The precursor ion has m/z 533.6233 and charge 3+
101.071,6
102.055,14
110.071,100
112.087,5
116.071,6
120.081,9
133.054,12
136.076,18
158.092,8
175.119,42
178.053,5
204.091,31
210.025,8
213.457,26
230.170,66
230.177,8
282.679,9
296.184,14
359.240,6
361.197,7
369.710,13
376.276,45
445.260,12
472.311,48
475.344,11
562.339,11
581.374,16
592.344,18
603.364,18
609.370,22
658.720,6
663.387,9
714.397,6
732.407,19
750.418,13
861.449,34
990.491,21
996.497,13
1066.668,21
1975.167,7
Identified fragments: y1 +R 175.12 | y3 +AL 359.24 | y5 +ML 603.36 | y6 +E 732.41 | y7 +E 861.45 | y8 +E 990.49 | b2 +K[TMT6plex]N 472.31 | b3 +H 609.37 | b4++ +E 369.71 | b6 +EE 996.50 | y1-NH3 158.09 | y6-H2O 714.40 | b3-NH3 592.34 | b3-H2O++ 296.18 | b4-NH3++ 361.20 | a3 581.37 | imm. E 102.06 | imm. H 110.07 | imm. R-NH3 112.09 | whole tag 230.17
Possible sequences:
1) K[TMT6plex]NHEEEMLALR 0.90
Calculated monoisotopic mass: 1597.8449 Da; Bonds covered: 7 of 10; Organism: Homo sapiens; Measured neutral mass: 1597.848 Da; Order not fixed by the main ion series: K1-N2, M7-L8, A9-L10

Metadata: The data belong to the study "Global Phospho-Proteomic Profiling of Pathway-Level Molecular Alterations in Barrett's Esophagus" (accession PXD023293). Material from Homo sapiens was analysed. Digestion protease: trypsin. Source instrument: Q Exactive HF-X. Fragments with a clear isotope pattern were recalculated as singly charged ions.